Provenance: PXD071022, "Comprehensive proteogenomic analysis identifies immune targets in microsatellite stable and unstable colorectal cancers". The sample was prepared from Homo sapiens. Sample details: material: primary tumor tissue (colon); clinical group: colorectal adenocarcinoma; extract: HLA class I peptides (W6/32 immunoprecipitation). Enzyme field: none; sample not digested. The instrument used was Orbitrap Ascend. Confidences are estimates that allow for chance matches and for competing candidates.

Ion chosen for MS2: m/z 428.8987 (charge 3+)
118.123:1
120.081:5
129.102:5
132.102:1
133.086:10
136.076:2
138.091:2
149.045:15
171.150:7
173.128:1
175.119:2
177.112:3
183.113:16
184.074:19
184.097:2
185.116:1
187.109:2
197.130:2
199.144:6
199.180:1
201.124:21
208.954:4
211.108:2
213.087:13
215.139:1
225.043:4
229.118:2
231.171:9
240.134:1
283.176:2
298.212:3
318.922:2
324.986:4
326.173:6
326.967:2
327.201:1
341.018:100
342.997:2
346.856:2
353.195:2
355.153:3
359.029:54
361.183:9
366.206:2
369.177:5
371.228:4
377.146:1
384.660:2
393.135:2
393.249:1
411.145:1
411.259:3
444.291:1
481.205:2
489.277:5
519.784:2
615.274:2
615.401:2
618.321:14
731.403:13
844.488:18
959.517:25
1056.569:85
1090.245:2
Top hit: EVPDLLEKGER
Match probability: 99%
Formula: C55H93N15O20
Calculated mass: 1283.6721 Da
Matched intensity: 39%
Protein: Receptor tyrosine-protein kinase erbB-3 (ERBB3, P21860)
Protein's organism: Homo sapiens
Stretches of unproven order: E1-V2, G9-E10
Peaks accounted for: y1 175.119, a2 201.124, b2-H2O 211.108, b2 229.118, b3 326.173, y3 361.183, y6++ 366.206, int(LEK) 371.228, y4 489.277, y9-H2O++ 519.784, y5 618.321, y6 731.403, y7 844.488, y8 959.517, y9 1056.569